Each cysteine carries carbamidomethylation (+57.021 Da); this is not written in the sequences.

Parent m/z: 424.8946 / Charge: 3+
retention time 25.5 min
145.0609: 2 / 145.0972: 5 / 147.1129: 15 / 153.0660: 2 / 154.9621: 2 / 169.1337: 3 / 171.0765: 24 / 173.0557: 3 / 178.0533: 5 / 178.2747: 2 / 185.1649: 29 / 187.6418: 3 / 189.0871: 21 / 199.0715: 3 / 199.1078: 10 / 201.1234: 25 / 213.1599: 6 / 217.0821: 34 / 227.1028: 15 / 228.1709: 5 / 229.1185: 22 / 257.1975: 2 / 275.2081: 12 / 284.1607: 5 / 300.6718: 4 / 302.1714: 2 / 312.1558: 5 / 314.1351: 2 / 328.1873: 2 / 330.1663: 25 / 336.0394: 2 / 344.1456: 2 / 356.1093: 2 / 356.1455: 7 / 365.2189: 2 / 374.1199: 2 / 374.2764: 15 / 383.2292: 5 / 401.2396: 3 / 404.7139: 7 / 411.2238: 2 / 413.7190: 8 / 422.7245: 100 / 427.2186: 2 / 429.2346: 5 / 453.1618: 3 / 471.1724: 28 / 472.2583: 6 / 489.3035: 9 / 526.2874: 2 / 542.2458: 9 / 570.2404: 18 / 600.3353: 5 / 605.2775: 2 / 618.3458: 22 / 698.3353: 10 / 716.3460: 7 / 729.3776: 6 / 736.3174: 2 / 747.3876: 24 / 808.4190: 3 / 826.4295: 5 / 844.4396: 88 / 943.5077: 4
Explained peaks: 147.1129: y1; 275.2081: y2; 374.2764: y3; 187.6418: y3++; 489.3035: y4; 618.3458: y5; 747.3876: y6; 844.4396: y7; 422.7245: y7++; 943.5077: y8; 472.2583: y8++; 217.0821: b2; 330.1663: b3; 429.2346: b4; 526.2874: b5; 257.1975: y2-H2O; 600.3353: y5-H2O; 300.6718: y5-H2O++; 729.3776: y6-H2O; 826.4295: y7-H2O; 413.7190: y7-H2O++; 199.0715: b2-H2O; 312.1558: b3-H2O; 411.2238: b4-H2O; 189.0871: a2; 302.1714: a3; 401.2396: a4; 185.1649: int LV-CO; 199.1078: int PE-CO; 201.1234: int DL-CO; 213.1599: int LV; 227.1028: int PE; 228.1709: int VK; 229.1185: int DL; 328.1873: int DLV; 344.1456: int EDV; 356.1093: int EED-H2O; 356.1455: int PEE; 374.1199: int EED; 471.1724: int PEED; 570.2404: int PEEDV; 698.3353: int PEEDVK
Interpretation: TDLVPEEDVKK (prob. 0.99)
PTMs: none
Precursor error: +0.8 ppm
Intensity explained: 86%
Cleavages seen: 9 of 10
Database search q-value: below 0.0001
Stretches of unproven order: T1-D2

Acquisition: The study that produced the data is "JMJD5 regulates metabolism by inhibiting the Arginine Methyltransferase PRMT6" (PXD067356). Species listed for the study: Homo sapiens and Mus musculus. Enzymatic digestion was performed using trypsin. Data were collected with HCD fragmentation on Orbitrap Fusion Lumos.